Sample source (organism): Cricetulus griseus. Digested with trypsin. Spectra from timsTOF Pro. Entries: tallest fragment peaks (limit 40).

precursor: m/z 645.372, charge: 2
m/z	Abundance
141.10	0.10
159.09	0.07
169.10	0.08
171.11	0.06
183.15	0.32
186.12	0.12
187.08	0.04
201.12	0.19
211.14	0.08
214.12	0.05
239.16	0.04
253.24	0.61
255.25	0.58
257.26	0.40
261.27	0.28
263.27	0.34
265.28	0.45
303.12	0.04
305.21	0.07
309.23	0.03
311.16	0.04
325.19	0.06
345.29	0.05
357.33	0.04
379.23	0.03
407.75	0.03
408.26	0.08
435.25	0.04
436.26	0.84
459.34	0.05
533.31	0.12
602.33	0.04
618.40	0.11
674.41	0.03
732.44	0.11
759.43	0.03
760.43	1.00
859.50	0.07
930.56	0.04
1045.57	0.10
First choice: [+304.2071]-MPLNVADLI
Chance of being right: 95%
Could also be: none
Molecular formula: C52[13C]7H101N11[15N]2O16S
Explained intensity: 37%
Neutral mass: 1288.729 Da
Residues the ladder does not order: L3-N4, A6-D7
Assigned peaks: 436.26 b1; 533.31 b2; 760.43 b4; 859.50 b5; 1045.57 b7; 408.26 a1; 618.40 a3; 732.44 a4; 325.19 PLN internal; 305.21 whole tag